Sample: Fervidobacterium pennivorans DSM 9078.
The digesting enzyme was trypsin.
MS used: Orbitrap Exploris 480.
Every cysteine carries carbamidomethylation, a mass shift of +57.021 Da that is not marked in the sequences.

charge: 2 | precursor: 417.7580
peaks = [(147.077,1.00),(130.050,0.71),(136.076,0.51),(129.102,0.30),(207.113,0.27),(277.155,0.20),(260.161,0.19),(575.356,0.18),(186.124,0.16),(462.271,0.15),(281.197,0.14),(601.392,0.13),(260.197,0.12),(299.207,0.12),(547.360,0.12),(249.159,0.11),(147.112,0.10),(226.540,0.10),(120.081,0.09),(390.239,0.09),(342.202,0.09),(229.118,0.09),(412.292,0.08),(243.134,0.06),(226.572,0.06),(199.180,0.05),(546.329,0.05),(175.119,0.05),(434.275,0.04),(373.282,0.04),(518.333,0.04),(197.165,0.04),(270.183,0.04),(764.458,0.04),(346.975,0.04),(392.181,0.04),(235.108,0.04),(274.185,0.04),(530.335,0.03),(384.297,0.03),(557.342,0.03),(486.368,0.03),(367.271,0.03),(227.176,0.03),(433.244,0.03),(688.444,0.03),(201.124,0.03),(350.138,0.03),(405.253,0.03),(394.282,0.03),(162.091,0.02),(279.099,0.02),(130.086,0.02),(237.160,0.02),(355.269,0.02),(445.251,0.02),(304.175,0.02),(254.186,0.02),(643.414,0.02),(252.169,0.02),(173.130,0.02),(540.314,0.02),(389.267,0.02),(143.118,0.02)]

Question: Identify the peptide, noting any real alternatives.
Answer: GKLYILQ
Posterior probability: 95%

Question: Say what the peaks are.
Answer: y1 147.077, y2 260.161, b2 186.124, b3 299.207, b4 462.271, b5 575.356, b6 688.444, y1-17 130.050, y2-17 243.134, b3-18 281.197, b5-18 557.342, a4 434.275, a5 547.360, int IL-28 199.180, int IL 227.176, int LY-28 249.159, int LY 277.155, int LYI 390.239, int KLY 405.253, int KLYI 518.333, imm(Y) 136.076